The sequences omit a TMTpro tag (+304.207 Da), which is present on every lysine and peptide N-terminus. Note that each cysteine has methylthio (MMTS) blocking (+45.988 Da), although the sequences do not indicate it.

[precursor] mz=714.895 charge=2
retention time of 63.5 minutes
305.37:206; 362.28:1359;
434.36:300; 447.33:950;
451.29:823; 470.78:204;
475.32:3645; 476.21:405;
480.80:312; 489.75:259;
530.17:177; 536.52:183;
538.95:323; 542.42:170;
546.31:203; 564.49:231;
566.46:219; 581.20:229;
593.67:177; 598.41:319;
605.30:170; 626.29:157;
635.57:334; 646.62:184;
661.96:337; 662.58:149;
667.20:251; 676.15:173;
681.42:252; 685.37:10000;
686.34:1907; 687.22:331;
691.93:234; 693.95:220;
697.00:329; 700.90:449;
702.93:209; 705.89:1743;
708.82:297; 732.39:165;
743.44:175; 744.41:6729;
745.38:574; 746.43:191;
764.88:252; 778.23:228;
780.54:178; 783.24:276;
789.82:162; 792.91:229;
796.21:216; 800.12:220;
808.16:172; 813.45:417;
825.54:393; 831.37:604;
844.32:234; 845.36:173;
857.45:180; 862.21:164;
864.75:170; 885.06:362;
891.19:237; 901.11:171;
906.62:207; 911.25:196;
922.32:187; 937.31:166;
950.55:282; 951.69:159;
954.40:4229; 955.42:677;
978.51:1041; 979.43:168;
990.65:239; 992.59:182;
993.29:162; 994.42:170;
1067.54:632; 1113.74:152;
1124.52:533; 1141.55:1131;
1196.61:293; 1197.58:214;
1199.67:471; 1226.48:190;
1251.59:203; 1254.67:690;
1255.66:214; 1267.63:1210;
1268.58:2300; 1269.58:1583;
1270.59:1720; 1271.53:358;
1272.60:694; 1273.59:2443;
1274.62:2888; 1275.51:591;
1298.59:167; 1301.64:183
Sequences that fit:
1) GLPGDSFYIR, 99%
Calculated mass: 1427.7734 Da
Protein: Disks large homolog 5 (DLG5, Q8TDM6)
Protein's organism: Homo sapiens
Residues the ladder does not order: P3-D5
Identified fragments: 451.29 y3, 598.41 y4, 685.37 y5, 954.40 y8, 1067.54 y9, 362.28 b1, 475.32 b2, 744.41 b5, 831.37 b6, 978.51 b7, 1141.55 b8, 1254.67 b9, 581.20 y4-NH3, 813.45 b6-H2O, 447.33 a2, 950.55 a7, 705.89 precursor-H2O 2+, 476.21 b2 isotope, 686.34 y5 isotope, 745.38 b5 isotope, 955.42 y8 isotope, 979.43 b7 isotope, 1255.66 b9 isotope

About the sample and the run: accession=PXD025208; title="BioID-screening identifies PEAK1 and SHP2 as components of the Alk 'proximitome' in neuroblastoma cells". The sample was obtained from Homo sapiens. Sample details: strain: neuroblastoma cell line expressing inducible ALK-BirA*; material: cells; extract: streptavidin pull-down of biotinylated proteins. Cleavage enzyme: trypsin. Measured on Orbitrap Fusion Lumos (CID). The fragment scans are low resolution (about ±0.5 m/z).